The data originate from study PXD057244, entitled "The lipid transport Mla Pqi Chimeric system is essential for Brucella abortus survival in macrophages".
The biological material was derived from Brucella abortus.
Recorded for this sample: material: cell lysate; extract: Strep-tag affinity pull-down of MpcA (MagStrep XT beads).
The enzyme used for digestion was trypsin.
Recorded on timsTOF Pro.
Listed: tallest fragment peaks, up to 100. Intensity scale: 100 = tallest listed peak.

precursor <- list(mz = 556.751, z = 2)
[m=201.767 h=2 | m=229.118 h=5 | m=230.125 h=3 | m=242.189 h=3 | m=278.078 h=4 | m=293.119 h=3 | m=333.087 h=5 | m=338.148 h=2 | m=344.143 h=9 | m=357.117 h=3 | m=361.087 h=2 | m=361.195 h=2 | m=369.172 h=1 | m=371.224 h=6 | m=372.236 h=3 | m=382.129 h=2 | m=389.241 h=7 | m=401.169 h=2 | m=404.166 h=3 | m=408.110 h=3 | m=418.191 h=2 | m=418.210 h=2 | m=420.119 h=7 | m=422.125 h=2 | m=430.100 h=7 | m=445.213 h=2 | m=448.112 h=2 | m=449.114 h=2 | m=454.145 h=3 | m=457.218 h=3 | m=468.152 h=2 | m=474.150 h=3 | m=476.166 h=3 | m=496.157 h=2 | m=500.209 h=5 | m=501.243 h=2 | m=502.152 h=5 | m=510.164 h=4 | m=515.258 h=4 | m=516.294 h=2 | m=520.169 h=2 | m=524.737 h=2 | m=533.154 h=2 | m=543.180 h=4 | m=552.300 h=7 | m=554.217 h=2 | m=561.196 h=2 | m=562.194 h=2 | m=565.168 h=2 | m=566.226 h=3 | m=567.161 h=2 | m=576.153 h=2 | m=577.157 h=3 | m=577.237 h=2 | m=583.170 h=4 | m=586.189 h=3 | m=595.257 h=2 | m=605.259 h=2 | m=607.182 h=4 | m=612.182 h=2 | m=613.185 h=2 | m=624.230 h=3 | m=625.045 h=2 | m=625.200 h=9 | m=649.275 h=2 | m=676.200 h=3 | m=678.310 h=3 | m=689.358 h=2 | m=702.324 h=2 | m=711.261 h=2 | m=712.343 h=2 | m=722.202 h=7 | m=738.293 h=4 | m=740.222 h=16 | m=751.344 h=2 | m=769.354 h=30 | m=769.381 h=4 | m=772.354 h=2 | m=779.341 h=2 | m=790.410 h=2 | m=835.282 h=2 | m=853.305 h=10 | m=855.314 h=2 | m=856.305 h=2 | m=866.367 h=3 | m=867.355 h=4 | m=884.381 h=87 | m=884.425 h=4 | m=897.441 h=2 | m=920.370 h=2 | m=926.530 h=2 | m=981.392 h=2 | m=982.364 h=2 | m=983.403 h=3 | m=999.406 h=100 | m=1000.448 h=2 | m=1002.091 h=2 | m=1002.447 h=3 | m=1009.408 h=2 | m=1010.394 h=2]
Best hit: IDDGC[Carbamidomethyl]YEIK
Confidence: high
Theoretical neutral mass: 1111.4856 Da
Matched intensity: 59%
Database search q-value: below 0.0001
Protein: PepSY domain-containing protein (BruAb2_0226, Q579L7)
Protein positions: 14-22
Species: Brucella abortus
Observed mass: 1111.487 Da
Annotated peaks: [(389.241, "y3"), (552.300, "y4"), (712.343, "y5"), (769.354, "y6"), (884.381, "y7"), (999.406, "y8"), (500.209, "y8++"), (229.118, "b2"), (344.143, "b3"), (401.169, "b4"), (561.196, "b5"), (853.305, "b7"), (371.224, "y3-H2O"), (751.344, "y6-H2O"), (866.367, "y7-H2O"), (867.355, "y7-NH3"), (981.392, "y8-H2O"), (982.364, "y8-NH3"), (543.180, "b5-H2O"), (835.282, "b7-H2O"), (333.087, "int DGC[Carbamidomethyl]"), (448.112, "int DDGC[Carbamidomethyl]"), (510.164, "int GC[Carbamidomethyl]YE"), (566.226, "int C[Carbamidomethyl]YEI")]